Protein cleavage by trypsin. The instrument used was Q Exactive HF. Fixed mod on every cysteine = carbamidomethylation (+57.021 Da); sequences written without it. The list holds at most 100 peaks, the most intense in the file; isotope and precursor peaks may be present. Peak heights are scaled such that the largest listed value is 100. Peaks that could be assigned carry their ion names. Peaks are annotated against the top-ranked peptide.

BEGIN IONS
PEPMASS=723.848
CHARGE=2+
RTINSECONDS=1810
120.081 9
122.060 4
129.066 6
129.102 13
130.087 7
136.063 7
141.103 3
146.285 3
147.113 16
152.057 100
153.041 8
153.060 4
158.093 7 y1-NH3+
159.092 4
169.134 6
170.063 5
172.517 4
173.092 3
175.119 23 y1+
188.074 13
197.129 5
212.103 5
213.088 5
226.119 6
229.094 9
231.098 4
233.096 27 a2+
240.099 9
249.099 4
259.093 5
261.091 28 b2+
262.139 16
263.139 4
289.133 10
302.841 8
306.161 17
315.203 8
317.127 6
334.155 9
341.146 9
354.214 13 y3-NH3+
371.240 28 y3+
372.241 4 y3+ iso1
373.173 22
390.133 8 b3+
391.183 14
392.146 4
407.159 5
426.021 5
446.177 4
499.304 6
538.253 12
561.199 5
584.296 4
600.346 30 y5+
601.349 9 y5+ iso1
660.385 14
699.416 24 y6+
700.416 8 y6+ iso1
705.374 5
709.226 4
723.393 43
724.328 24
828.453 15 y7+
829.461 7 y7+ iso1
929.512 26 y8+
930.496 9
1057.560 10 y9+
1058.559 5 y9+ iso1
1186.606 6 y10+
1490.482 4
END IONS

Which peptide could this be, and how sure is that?
  MEEQTEVTQPVR (confident)